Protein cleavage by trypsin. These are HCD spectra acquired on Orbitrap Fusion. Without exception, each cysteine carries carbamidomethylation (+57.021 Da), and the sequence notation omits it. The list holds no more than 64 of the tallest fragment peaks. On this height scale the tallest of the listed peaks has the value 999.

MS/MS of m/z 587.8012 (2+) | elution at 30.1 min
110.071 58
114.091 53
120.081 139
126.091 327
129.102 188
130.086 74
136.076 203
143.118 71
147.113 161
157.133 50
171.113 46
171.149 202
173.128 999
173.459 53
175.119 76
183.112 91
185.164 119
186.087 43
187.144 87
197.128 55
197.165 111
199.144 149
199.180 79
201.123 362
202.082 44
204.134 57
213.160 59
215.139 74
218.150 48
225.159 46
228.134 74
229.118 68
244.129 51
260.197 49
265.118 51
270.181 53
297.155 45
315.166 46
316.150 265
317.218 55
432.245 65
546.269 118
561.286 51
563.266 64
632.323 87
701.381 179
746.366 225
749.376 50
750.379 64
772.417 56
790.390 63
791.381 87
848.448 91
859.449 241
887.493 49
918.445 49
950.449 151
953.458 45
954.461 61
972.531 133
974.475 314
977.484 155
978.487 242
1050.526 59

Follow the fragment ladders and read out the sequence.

Since the precursor at m/z 587.8012 has charge 2+, its neutral mass is 1173.588 Da.

Reading the y ions from the C-terminus, with water plus a proton (19.018) as the start:
y1 147.113: +128.095 = K
y2 218.150: +71.037 = A
y3 317.218: +99.068 = V
y4 432.245: +115.027 = D
y5 561.286: +129.041 = E
y6 632.323: +71.037 = A
y7 746.366: +114.043 = N
y8 859.449: +113.083 = L/I
y9 974.475: +115.026 = D
Going from the last y ion to the whole peptide (MH+): 200.12 = a gap, perhaps L/I + S, or T + V

b series, read from the N-terminus, beginning at a proton (1.007):
b2 201.123: +200.116 = a gap, perhaps L/I + S, or T + V
b3 316.150: +115.027 = D

Together the steps give (200.116 Da)DLNAEDVAK, with each open stretch written as its mass. L stands for leucine or isoleucine, which have the same mass.

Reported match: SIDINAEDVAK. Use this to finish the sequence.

SI weighs 200.116, for the gap of 200.116.
Its calculated mass is 1173.588 Da, and the precursor gives 1173.588.

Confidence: near certain, 99%
Fragment annotation: {"y(1)-H2O": 129.10, "y(1)-NH3": 130.09, "int(VA-CO)": 143.12, "y(1)": 147.11, "int(VA)": 171.11, "a(2)": 173.13, "b(2)-H2O": 183.11, "int(NA)": 186.09, "b(2)": 201.12, "y(2)": 218.15, "int(IN)": 228.13, "int(ID)": 229.12, "b(3)": 316.15, "y(3)": 317.22, "y(4)": 432.25, "y(5)": 561.29, "y(6)": 632.32, "y(7)": 746.37, "y(8)": 859.45, "y(9)": 974.48}